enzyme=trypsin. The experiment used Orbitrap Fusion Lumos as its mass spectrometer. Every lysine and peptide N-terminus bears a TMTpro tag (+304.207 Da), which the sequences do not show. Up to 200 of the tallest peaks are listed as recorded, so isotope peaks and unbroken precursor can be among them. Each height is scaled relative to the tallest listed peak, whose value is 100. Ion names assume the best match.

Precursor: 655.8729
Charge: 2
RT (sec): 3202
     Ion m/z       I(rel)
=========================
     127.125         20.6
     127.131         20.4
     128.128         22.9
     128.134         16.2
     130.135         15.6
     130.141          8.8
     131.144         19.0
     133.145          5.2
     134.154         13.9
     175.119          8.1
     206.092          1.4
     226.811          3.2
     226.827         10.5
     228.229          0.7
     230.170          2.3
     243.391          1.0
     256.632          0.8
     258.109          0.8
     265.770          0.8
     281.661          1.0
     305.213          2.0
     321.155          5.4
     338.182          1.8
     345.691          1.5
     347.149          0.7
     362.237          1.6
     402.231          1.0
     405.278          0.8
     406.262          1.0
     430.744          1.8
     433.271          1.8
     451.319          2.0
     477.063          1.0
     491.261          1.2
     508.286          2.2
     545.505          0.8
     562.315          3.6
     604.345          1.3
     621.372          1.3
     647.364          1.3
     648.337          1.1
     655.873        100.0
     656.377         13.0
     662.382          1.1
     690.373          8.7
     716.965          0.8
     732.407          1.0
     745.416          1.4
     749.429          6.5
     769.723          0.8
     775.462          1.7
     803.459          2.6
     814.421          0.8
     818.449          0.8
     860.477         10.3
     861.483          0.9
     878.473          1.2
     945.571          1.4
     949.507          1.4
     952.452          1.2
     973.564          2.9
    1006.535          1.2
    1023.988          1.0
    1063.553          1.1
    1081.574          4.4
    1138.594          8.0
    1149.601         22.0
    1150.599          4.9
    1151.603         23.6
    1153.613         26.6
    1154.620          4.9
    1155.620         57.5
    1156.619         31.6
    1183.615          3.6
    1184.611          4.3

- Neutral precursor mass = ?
  1309.731 Da [(m/z − 1.00728) × 2].

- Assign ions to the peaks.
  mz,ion
175.119,y1
338.182,y2
508.286,y4
621.372,y5
749.429,y6
878.473,y7
949.507,y8
362.237,b1
433.271,b2
562.315,b3
690.373,b4
803.459,b5
860.477,b6
973.564,b7
321.155,y2-NH3
491.261,y4-NH3
604.345,y5-NH3
732.407,y6-NH3
405.278,a2
662.382,a4
775.462,a5
945.571,a7
647.364,precursor-NH3++
655.873,precursor++
305.213,cleaved tag
127.125,reporter
127.131,reporter
128.128,reporter
128.134,reporter
130.135,reporter
130.141,reporter
131.144,reporter
133.145,reporter
134.154,reporter
656.377,precursor++ iso1
861.483,b6 iso1

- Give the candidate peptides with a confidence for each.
  GAEQLGIYR
Estimated confidence: very high, 99%
Other contenders: nothing close

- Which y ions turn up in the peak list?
  y1, y2, y4, y5, y6, y7 and y8.

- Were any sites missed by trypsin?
  None present.